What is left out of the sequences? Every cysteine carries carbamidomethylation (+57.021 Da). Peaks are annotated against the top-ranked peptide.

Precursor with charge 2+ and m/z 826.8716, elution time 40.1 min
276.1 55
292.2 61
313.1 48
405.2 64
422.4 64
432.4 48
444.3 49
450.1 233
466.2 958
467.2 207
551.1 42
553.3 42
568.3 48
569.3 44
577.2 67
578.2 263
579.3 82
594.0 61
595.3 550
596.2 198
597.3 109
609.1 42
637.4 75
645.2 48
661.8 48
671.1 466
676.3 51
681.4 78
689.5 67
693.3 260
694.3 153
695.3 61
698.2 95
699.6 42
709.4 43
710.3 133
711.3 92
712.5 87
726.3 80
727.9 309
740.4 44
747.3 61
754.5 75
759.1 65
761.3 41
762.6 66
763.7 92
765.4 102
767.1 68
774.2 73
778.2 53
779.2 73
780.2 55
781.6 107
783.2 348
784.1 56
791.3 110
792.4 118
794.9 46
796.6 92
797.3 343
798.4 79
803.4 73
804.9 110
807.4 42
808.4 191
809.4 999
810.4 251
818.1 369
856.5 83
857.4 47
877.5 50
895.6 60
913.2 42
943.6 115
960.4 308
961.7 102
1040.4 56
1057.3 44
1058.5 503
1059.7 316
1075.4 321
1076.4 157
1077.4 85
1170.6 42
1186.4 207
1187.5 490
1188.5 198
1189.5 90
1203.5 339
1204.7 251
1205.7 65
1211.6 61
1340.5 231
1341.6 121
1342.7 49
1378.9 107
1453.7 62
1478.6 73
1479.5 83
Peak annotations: 313.1 -> b4 | 450.1 -> b5 | 466.2 -> y4 | 467.2 -> y4+i | 577.2 -> y5-H2O | 578.2 -> b6 | 579.3 -> b6+i | 595.3 -> y5 | 596.2 -> y5+i | 671.1 -> y11²⁺ or b13²⁺ | 676.3 -> b7-NH3 | 693.3 -> b7 | 694.3 -> b7+i | 710.3 -> y6 | 797.3 -> y7 | 818.1 -> parent-H2O²⁺ | 960.4 -> y8 | 1040.4 -> b10-H2O | 1057.3 -> y9-H2O | 1058.5 -> b10 | 1075.4 -> y9 | 1076.4 -> y9+i | 1186.4 -> y10-NH3 | 1187.5 -> b11 | 1188.5 -> b11+i | 1203.5 -> y10 | 1204.7 -> y10+i | 1340.5 -> y11 | 1453.7 -> y12 | 1478.6 -> b14 | 1479.5 -> b14+i
Rank 1: GAALHQDYSDEPGHR
Conf.: 0.99
Chemical formula: C69H101N23O25; Cleavages seen: 10 of 14; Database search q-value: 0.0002; From protein: Lipoprotein (MXAN_0659, Q1DEJ6); Organism: Myxococcus xanthus; Precursor neutral mass: 1651.729 Da; Order taken from the database: G1-A3, P12-H14

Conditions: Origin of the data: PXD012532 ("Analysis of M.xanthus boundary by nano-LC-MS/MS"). This one is from Myxococcus xanthus DK 1622. Colony cells at interaction zone scraped from CTT agar, sonicated in PBS, reduced/alkylated, filter desalted, trypsin in-solution digest, ZipTip C18; nano-LC C18 (Reprosil) 120 min gradient, LTQ Orbitrap Velos Pro, DDA top10 CID. Conditions of this sample: strain: DK1622; material: colony cells from interaction zone; medium: CTT agar (1.5%); pairing: wild type with wild type (non-boundary); genotype: wild type. Cleavage enzyme: trypsin. Setup: LTQ Orbitrap Velos, CID. Fragment masses are of low resolution, good to about 0.5 m/z.